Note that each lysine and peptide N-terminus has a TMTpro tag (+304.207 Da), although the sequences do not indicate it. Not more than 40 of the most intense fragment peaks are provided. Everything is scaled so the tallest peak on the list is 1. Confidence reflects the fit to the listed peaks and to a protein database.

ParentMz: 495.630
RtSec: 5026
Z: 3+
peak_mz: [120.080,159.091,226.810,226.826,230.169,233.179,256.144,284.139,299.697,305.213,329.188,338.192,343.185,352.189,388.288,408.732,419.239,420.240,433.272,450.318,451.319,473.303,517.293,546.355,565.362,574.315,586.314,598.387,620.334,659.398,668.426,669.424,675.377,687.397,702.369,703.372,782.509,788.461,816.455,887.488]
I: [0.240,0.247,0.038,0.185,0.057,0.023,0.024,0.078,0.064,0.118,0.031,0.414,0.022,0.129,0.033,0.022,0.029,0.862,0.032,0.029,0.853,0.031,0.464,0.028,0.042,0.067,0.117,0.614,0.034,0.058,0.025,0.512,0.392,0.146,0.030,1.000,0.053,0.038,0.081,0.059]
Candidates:
1. DPWLAFK - 99%
Mods: only the fixed ones
Formula: C60[13C]14H111N11[15N]4O16
Share of listed intensity explained: 78%
Bond coverage: 6 of 6
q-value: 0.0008
Source protein: Peptidase C39-like domain-containing protein (Bd1053, Q6MP16)
Residues: 107-113
Protein's organism: Bdellovibrio bacteriovorus
Neutral mass: 1483.868 Da
Residues whose order the peaks leave open: none
Ion assignments: [(120.080, "imm(F)"), (159.091, "imm(W)"), (256.144, "internal PW-CO"), (284.139, "internal PW"), (299.697, "y2++"), (305.213, "tag ion"), (420.240, "b1+"), (451.319, "y1+"), (517.293, "b2+"), (598.387, "y2+"), (669.424, "y3+"), (675.377, "a3+"), (703.372, "b3+"), (782.509, "y4+"), (788.461, "a4+"), (816.455, "b4+"), (887.488, "b5+")]

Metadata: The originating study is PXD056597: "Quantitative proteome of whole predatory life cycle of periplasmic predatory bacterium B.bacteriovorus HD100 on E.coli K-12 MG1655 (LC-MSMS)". Derived from Bdellovibrio bacteriovorus HD100. The sample: strain: HD100 and K-12 MG1655; material: cell pellet; genotype: wild type; medium: Ca/HEPES buffer. Digestion enzyme: trypsin. The peptides were measured on Orbitrap Fusion Lumos.